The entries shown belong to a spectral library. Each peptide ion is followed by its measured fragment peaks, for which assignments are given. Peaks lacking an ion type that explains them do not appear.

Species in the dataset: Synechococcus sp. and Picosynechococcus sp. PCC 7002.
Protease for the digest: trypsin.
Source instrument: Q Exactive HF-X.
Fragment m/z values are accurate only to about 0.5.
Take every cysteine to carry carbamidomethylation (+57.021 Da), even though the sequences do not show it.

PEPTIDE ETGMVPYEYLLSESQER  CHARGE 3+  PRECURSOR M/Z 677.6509
(425.0 162) "y7++"
(432.4 309) "y3+"
(500.4 511) "b5-H2O+"
(518.5 293) "b5+"
(519.4 627) "y4+"
(640.1 273) "b11-H2O++"
(648.7 898) "b11++ or y5+"
(735.4 1000) "y6+"
(806.9 899) "y13++"
(848.6 356) "y7+"
(907.6 145) "b8+"
(929.2 175) "b16++"
(1183.5 186) "b10+"
(1184.5 99) "b10+ iso1"
Confidence: near certain, 99%

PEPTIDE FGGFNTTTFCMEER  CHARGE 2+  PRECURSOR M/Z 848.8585
(433.3 93) "y3+"
(506.2 35) "b5-NH3+"
(523.3 50) "b5+"
(564.3 174) "y4+"
(565.4 36) "y4+ iso1"
(624.2 35) "b6+"
(724.4 431) "y5+"
(839.7 1000) "p-H2O++"
(871.4 606) "y6+"
(872.4 139) "y6+ iso1"
(972.4 653) "y7+"
(1073.5 565) "y8+"
(1074.4 257) "y8+ iso1"
(1116.3 41) "b10-NH3+"
(1133.5 37) "b10+"
(1156.5 53) "y9-H2O+"
(1174.5 452) "y9+"
(1175.5 148) "y9+ iso1"
(1270.5 70) "y10-H2O+"
(1271.6 54) "y10-H2O+ iso1"
(1288.5 354) "y10+"
(1289.5 148) "y10+ iso1"
(1376.6 29) "b12-NH3+"
(1393.7 57) "b12+"
(1504.7 30) "b13-H2O+"
Confidence: near certain, 99%

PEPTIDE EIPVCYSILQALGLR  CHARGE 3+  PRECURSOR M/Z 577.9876
(175.2 76) "y1+"
(215.3 68) "a2+"
(288.3 101) "y2+"
(329.4 73) "y6++"
(345.4 1000) "y3+"
(458.5 399) "y4+"
(459.5 71) "y4+ iso1"
(485.9 102) "y9++"
(529.4 306) "y5+"
(571.5 127) "a5+"
(638.0 622) "b11++"
(657.4 354) "y6+"
(685.6 153) "b12-H2O++"
(694.6 422) "b12++"
(723.0 284) "b13++"
(745.7 471) "y13++"
(762.6 100) "b6+"
(770.6 287) "y7+"
Confidence: near certain, 99%

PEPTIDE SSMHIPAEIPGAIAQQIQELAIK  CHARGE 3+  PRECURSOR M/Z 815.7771
(260.3 40) "y2+"
(331.3 157) "y3+"
(444.5 109) "y4+"
(538.3 58) "b5-H2O+"
(556.4 102) "b5+ or y5-NH3+"
(573.5 146) "y5+"
(596.6 176) "b12++"
(627.7 81) "y11++"
(652.9 377) "b13++"
(688.3 389) "b14++"
(701.4 282) "y6+"
(740.7 583) "y14++"
(852.8 48) "y16-H2O++"
(853.5 55) "b8+"
(864.0 58) "b17-H2O++"
(873.0 484) "b17++"
(937.1 387) "b18++"
(942.5 255) "y8+"
(945.7 136) "y18++"
(966.5 554) "b9+"
(967.5 142) "b9+ iso1"
(1001.7 351) "b19++"
(1058.4 1000) "b20++"
(1070.6 212) "y9+"
(1071.7 127) "y9+ iso1"
(1084.8 133) "b21-H2O++"
(1093.8 761) "b21++"
(1141.1 229) "b22-H2O++"
(1141.8 349) "y10+"
(1142.8 67) "y10+ iso1"
(1150.0 848) "b22++"
(1191.6 62) "b12+"
(1304.5 69) "b13+"
(1305.6 51) "b13+ iso1"
(1375.8 38) "b14+"
Confidence: near certain, 99%

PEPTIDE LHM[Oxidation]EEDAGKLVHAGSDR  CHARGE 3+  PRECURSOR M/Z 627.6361
(234.2 29) "b2-NH3+"
(251.2 106) "b2+"
(321.8 65) "y6++"
(427.8 31) "y8++"
(434.3 84) "y4+"
(435.4 19) "y4+ iso1"
(505.3 133) "y5+"
(506.3 55) "y5+ iso1"
(514.3 42) "b9++"
(556.0 401) "y11++"
(590.4 453) "y16+++"
(620.8 298) "b11++"
(621.5 625) "p-H2O+++"
(642.4 204) "y6+"
(678.0 59) "y13++"
(689.0 91) "b12++"
(741.5 88) "y7+"
(742.6 212) "y14++"
(816.1 1000) "y15++"
(853.9 78) "b16++"
(1027.4 20) "b9+"
(1110.6 22) "y11+"
Confidence: near certain, 99%